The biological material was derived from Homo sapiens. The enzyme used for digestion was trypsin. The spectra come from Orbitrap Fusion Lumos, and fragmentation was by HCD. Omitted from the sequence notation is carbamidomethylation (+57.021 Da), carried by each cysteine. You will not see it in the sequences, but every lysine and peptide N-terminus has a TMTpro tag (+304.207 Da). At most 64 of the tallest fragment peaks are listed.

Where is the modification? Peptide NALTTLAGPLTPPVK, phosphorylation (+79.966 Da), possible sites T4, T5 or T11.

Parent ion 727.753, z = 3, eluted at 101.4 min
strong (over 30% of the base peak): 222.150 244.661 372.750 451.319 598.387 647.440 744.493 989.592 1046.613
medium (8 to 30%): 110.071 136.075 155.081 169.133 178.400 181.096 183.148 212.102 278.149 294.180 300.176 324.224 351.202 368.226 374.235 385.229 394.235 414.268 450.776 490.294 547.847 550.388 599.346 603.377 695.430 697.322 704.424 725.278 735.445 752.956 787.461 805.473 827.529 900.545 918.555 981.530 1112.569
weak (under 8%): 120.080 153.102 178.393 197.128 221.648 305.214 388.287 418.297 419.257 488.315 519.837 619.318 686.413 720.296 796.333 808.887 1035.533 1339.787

The evidence from b5 at 805.473, b7 at 989.592 and b8 at 1046.613 fits T11 and not T5. Fits T11, not T4: b5 at 805.473, b7 at 989.592 and b8 at 1046.613. NALTTLAGPLT(+79.97)PPVK, modified at T11.

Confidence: firm, 99%
Matched peaks: y1 (451.319), y2 (550.388), y3 (647.440), y3++ (324.224), y4 (744.493), y4++ (372.750), b1 (419.257), b2 (490.294), b3 (603.377), b4 (704.424), b5 (805.473), b6 (918.555), b7 (989.592), b8 (1046.613), y5-H3PO4 (827.529), y5-H3PO4++ (414.268), y8-H3PO4++ (547.847), b4-H2O (686.413), b5-H2O (787.461), b6-H2O (900.545), b11-H3PO4 (1339.787), internal GP (155.081), internal PV-CO (169.133), internal PV (197.128), internal PPV (294.180), intact tag (305.214)